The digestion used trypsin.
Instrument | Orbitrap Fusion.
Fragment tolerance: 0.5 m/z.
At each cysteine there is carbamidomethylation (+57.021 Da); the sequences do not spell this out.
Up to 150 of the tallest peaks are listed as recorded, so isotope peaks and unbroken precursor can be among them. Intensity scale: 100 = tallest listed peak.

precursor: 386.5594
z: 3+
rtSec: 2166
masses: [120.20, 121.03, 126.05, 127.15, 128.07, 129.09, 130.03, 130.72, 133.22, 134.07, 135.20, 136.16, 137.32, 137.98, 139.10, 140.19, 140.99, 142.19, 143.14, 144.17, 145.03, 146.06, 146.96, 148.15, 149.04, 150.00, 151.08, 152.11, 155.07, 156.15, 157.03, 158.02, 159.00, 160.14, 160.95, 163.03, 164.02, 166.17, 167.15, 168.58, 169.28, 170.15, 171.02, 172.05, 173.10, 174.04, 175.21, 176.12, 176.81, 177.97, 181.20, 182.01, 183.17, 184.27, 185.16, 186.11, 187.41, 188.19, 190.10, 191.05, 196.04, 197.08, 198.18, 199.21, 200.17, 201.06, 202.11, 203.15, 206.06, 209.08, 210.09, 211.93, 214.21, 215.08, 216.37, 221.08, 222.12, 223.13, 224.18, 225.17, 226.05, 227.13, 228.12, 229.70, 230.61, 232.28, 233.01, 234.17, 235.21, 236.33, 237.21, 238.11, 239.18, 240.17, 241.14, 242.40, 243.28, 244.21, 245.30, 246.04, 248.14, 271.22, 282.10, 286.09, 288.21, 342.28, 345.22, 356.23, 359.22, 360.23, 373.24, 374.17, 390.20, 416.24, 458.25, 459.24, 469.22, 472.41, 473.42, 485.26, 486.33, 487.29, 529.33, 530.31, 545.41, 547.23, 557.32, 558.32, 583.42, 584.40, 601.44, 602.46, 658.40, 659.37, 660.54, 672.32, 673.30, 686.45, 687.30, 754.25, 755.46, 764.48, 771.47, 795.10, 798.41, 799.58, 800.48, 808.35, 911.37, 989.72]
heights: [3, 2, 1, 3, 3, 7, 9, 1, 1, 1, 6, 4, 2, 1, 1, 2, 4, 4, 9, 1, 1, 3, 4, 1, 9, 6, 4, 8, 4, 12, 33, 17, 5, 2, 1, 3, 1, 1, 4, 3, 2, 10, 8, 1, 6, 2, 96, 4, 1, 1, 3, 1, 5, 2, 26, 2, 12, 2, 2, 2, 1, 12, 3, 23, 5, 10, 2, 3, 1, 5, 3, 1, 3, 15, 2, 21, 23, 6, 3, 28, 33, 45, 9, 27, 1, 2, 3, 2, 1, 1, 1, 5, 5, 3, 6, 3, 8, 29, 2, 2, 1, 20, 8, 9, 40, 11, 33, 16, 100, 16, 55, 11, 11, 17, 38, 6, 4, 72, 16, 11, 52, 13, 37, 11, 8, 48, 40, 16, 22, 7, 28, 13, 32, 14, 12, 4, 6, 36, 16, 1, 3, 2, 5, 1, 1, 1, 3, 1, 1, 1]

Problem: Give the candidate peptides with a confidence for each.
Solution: SREIAELAIR
ID confidence: 0.99

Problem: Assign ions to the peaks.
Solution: [(359.22, "y3"), (175.21, "y1"), (472.41, "y4"), (373.24, "b3"), (486.33, "b4"), (227.13, "b2-17"), (557.32, "b5"), (288.21, "y2"), (458.25, "y8^2"), (686.45, "b6"), (345.22, "a3"), (244.21, "b2"), (601.44, "y5"), (583.42, "y5-18"), (271.22, "y2-17"), (473.42, "y4+i"), (558.32, "b5+i"), (356.23, "b3-17"), (360.23, "y3+i"), (687.30, "b6+i"), (487.29, "b4+i"), (602.46, "y5+i"), (187.41, "b3^2"), (374.17, "b3+i"), (342.28, "y3-17")]

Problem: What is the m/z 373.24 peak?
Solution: The ion at m/z 373.24 is b3, corresponding to the first 3 residues (SRE), charge 1+.

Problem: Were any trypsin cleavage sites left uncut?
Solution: No cut occurred after R2, so the count is 1.

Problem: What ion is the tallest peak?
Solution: The peak at m/z 359.22 belongs to y3, i.e. the last 3 residues (AIR), charge 1+.